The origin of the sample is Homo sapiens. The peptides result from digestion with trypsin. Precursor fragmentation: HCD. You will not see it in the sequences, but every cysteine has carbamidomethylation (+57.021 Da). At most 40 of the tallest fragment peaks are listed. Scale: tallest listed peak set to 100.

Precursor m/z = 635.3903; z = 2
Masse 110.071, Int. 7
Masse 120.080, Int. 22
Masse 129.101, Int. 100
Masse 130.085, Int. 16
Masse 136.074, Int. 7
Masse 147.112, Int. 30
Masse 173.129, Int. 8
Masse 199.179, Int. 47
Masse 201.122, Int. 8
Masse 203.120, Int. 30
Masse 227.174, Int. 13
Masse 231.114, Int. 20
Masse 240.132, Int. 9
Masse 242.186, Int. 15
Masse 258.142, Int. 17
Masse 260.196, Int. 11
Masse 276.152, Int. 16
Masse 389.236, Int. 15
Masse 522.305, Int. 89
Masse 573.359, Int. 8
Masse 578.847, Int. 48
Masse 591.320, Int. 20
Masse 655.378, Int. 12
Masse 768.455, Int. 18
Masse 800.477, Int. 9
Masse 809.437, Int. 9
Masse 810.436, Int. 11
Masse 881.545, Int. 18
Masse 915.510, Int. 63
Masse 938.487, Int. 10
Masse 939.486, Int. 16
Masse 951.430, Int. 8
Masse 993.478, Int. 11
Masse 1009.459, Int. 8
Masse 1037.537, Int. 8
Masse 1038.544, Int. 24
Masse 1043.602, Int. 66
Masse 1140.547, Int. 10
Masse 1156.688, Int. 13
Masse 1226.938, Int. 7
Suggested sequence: ILKDNLAILEK
Match probability: 0.99
PTMs: none | Elemental formula: C58H104N14O17 | Matched intensity: 69% | Protein: Calcium-binding protein 39-like (CAB39L, Q9H9S4) | Residues: 20-30
Fragment assignments: 129.101: y1-H2O; 130.085: y1-NH3; 147.112: y1; 199.179: a2; 227.174: b2; 242.186: internal LK; 258.142: y2-H2O; 276.152: y2; 389.236: y3; 522.305: y9^2+; 573.359: y5; 578.847: y10^2+; 768.455: b7; 800.477: y7; 881.545: b8; 915.510: y8; 1043.602: y9; 1156.688: y10